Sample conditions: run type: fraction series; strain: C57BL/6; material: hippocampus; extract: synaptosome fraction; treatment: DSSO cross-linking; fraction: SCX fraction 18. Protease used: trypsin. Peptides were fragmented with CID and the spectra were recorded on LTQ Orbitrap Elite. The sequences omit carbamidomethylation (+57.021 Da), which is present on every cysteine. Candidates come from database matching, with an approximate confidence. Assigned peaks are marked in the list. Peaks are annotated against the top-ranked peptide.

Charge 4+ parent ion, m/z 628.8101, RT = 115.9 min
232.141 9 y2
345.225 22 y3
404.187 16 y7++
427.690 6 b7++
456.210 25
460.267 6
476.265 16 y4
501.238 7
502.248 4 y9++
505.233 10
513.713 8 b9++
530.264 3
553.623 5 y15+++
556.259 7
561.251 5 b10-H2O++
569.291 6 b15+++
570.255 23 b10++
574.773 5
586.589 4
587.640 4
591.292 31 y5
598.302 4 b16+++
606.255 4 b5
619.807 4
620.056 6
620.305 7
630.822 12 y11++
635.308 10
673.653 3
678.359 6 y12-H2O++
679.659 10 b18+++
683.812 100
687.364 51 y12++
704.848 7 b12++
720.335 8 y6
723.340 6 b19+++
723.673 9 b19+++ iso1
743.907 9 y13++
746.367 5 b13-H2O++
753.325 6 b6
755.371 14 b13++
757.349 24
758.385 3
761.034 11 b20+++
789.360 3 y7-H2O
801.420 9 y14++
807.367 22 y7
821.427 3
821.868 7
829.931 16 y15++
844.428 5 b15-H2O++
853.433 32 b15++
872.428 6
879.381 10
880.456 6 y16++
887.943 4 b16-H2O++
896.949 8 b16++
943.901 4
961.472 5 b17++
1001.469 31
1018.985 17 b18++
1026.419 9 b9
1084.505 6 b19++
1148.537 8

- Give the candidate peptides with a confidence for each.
  KTSCEFTGDILRTPVSEDMLGR - 99%

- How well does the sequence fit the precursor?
  Calculation gives m/z 628.8097, hence an error of +0.6 ppm.

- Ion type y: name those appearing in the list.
  y2, y3, y4, y5, y6, y7, y9, y11, y12, y13, y14, y15 and y16.

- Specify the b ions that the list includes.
  b5, b6, b7, b9, b10, b12, b13, b15, b16, b17, b18, b19 and b20.

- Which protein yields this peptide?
  V-type proton ATPase subunit B, brain isoform (Atp6v1b2, P62814), residues 109 to 130.